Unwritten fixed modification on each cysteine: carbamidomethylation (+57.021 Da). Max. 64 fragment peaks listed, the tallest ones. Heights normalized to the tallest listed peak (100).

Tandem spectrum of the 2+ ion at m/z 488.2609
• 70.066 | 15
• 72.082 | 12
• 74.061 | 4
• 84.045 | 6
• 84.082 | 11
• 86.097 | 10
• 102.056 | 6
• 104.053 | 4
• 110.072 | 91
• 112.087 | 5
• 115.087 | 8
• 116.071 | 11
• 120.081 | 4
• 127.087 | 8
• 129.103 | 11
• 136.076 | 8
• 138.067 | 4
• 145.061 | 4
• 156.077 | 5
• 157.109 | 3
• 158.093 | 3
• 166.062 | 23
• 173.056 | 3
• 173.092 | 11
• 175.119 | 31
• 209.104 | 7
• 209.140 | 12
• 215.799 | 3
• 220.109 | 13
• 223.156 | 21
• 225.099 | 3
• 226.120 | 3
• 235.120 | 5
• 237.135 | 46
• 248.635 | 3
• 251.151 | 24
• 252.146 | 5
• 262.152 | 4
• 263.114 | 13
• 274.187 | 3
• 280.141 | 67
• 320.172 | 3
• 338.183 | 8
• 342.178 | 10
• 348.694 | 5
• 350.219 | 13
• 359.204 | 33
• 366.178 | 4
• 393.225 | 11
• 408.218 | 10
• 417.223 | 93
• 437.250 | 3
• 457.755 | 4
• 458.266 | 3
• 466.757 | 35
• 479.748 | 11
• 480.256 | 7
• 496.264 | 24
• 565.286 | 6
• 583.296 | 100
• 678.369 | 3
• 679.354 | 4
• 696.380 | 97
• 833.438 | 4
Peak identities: 175.119 y_1; 262.152 y_2; 359.204 y_3; 496.264 y_4; 248.635 y_4++; 583.296 y_5; 696.380 y_6; 348.694 y_6++; 833.438 y_7; 417.223 y_7++; 280.141 b_2; 393.225 b_3; 480.256 b_4; 157.109 y_1-H2O; 158.093 y_1-NH3; 342.178 y_3-NH3; 565.286 y_5-H2O; 678.369 y_6-H2O; 679.354 y_6-NH3; 408.218 y_7-H2O++; 115.087 a_1; 252.146 a_2; 479.748 parent-NH3++; 223.156 internal HL-CO; 225.099 internal SH; 235.120 internal HP; 251.151 internal HL; 320.172 internal HLS-H2O; 338.183 internal HLS; 70.066 imm. P; 72.082 imm. V; 86.097 imm. L/I; 110.072 imm. H; 112.087 imm. R-NH3
Matches:
#1 (carb)-VHLSHPSR | leaning, 75%
Measured neutral mass: 974.507 Da

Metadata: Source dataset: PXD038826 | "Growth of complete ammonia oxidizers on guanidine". The sample originates from Candidatus Nitrospira inopinata. The digestion used trypsin. Fragmentation: HCD; instrument: Q Exactive HF.